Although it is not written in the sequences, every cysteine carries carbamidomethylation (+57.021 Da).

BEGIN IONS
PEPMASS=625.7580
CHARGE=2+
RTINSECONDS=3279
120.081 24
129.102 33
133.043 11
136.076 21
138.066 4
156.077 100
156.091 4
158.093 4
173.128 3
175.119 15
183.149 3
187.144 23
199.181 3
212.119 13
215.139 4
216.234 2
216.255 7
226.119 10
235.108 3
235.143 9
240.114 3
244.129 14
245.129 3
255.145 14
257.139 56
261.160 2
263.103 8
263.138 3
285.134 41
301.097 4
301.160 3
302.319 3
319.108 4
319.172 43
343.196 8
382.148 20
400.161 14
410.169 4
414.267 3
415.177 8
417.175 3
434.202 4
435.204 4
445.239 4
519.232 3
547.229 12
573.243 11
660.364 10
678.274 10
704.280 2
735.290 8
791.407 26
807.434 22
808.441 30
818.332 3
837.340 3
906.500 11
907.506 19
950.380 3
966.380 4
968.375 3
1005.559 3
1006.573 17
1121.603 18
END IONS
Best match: HFDFMGTCVH
Match confidence: 0.99
Mods: only the fixed ones
Monoisotopic mass: 1249.5008 Da
Precursor error: +0.5 ppm
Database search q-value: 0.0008
Species: Mus musculus
Observed mass: 1249.501 Da
Peptide ends: one end was not made by the enzyme
Marked peaks:
156.08 y1
257.14 a2
285.13 b2
120.08 Imm-F
382.15 b3-H2O
255.15 y2
400.16 b3
547.23 b4
133.04 Imm-C(cam)
573.24 y5
678.27 b5
415.18 y3
263.10 int FD
735.29 b6
410.17 int FDF
301.10 int GTC-H2O
138.07 y1-H2O
319.11 int GTC
966.38 y8
417.18 y7-H2O²⁺
818.33 b7-H2O
519.23 a4
235.11 int FD-CO
704.28 y6

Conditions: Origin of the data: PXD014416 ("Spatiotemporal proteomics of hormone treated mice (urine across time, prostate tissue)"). The sample was obtained from Mus musculus. Sample conditions: material: prostate; treatment: untreated; time: 8 weeks. Digestion protease: trypsin. Measured on Q Exactive (HCD).